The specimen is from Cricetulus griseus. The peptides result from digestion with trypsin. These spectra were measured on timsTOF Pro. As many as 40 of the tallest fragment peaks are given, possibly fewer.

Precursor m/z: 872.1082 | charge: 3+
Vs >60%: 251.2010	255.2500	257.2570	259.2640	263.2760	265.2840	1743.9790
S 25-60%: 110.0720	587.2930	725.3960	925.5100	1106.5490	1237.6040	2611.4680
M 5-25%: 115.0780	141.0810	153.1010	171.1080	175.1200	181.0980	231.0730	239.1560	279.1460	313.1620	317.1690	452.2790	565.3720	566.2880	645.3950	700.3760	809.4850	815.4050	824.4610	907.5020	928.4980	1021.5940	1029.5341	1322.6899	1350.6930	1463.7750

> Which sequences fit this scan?
[TMTpro]-FIC[Carbamidomethyl]VTPTTC[Carbamidomethyl]SNTIDLPMSPR
Confidence in the match: 0.99

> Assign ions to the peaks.
175.1200 y_1, 587.2930 y_5, 700.3760 y_6, 815.4050 y_7, 928.4980 y_8, 1029.5341 y_9, 452.2790 b_1, 565.3720 b_2, 725.3960 b_3, 824.4610 b_4, 925.5100 b_5, 907.5020 b_5-H2O

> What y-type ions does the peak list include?
y1, y5, y6, y7, y8 and y9.

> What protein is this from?
Signal transducer and activator of transcription (I79_011713, G3HLW9), residues 710 to 729; the same sequence is also encoded elsewhere (other genes: 2).

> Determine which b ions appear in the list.
b1, b2, b3, b4 and b5.